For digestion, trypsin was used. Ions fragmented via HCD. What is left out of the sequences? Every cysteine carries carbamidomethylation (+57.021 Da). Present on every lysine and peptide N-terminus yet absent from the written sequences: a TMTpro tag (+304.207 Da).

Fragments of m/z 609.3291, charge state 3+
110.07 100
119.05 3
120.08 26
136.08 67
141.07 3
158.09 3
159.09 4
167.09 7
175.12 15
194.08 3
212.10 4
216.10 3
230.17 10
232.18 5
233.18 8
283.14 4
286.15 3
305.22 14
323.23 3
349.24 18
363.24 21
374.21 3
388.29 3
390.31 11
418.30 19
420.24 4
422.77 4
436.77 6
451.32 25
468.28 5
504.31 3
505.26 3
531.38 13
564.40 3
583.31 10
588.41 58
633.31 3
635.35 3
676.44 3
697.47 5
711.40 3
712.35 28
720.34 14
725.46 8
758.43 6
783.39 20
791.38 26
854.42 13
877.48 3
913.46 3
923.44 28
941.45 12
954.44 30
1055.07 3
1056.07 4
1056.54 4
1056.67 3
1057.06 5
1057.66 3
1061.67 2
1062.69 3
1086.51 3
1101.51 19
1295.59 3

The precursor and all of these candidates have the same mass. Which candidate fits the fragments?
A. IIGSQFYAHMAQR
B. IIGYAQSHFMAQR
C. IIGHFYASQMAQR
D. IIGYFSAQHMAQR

It is C, IIGHFYASQMAQR.

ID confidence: 99%
Peak annotations: 110.07 imm(H), 120.08 imm(F), 136.08 imm(Y), 158.09 y1-NH3, 175.12 y1, 216.10 int(SQ), 286.15 y2-NH3, 305.22 whole tag, 363.24 b4 2+, 374.21 y3, 390.31 a1, 418.30 b1, 436.77 b5 2+, 505.26 y4, 531.38 b2, 588.41 b3, 633.31 y5, 697.47 a4, 720.34 y6, 725.46 b4, 791.38 y7, 954.44 y8, 1101.51 y9, 1295.59 y11